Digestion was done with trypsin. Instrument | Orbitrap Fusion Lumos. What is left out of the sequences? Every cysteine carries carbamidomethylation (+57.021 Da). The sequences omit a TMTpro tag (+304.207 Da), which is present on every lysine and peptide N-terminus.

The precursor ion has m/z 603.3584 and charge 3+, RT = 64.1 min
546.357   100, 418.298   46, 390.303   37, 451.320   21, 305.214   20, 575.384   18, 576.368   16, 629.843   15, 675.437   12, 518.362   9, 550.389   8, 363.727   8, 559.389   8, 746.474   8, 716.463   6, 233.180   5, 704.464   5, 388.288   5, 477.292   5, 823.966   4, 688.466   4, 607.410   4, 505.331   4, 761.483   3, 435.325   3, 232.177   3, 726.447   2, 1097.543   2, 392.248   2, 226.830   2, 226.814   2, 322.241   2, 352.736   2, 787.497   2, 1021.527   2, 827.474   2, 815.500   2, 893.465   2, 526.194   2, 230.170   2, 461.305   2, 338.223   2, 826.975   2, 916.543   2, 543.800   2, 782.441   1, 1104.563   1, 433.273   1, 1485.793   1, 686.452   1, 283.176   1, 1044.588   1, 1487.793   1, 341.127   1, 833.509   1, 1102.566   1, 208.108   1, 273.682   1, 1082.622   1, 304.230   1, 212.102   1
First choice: SIAVAST(-h2o)MGPGVK [80%]; else SIAVAS(-h2o)TMGPGVK [5%]; else none of these [15%]
The doubt is over which residue is modified.
Protein match: Large ribosomal subunit protein uL1 (rplA, Q6MJ04)
Measured neutral mass: 1807.053 Da
Fragment ions (first sequence): y1 at 451.32 | y2 at 550.39 | y3 at 607.41 | y4 at 704.46 | y4 2+ at 352.74 | y5 at 761.48 | b1 at 392.25 | b2 at 505.33 | b3 at 576.37 | b4 at 675.44 | b5 at 746.47 | b6 at 833.51 | b7 at 916.54 | y4-H2O at 686.45 | y8-H2O at 1044.59 | b6-H2O at 815.50 | internal GPG at 212.10 | intact tag at 305.21